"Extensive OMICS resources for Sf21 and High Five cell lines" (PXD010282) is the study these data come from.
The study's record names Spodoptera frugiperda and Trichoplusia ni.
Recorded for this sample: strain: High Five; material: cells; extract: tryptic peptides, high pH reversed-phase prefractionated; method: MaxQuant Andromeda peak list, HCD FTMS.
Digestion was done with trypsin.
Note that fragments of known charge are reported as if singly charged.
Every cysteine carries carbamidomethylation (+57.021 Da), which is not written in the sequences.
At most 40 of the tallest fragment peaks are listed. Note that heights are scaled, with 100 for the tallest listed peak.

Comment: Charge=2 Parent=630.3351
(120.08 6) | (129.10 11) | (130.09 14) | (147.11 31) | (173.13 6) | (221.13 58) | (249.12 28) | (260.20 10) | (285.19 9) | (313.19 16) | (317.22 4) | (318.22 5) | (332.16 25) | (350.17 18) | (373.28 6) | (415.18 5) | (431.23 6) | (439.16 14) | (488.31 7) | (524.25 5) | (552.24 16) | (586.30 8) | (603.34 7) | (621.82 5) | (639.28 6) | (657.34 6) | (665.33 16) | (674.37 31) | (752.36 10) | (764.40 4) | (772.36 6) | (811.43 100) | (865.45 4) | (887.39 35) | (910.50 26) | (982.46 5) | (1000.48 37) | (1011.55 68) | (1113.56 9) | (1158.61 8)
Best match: TFTVHADDLIK, 0.99
PTMs: none
Molecular formula: C57H90N14O18
Calculated monoisotopic mass: 1258.6558 Da
Bonds covered: 10 of 10
Protein match: mitogen-activated protein kinase kinase (LOC113492124, A0A7E5VAE8)
Protein positions: 42-52
Order not fixed by the main ion series: none
Fragment annotation: imm. F at 120.08 | y1-H2O at 129.10 | y1-NH3 at 130.09 | y1 at 147.11 | a2 at 221.13 | b2 at 249.12 | y2 at 260.20 | b3-H2O at 332.16 | b3 at 350.17 | y3 at 373.28 | int ADDL at 415.18 | b4-H2O at 431.23 | int HADD at 439.16 | y4 at 488.31 | b5 at 586.30 | y5 at 603.34 | p-NH3^2+ at 621.82 | b6 at 657.34 | y6 at 674.37 | b7 at 772.36 | y7 at 811.43 | b8 at 887.39 | y8 at 910.50 | b9-H2O at 982.46 | b9 at 1000.48 | y9 at 1011.55 | b10 at 1113.56 | y10 at 1158.61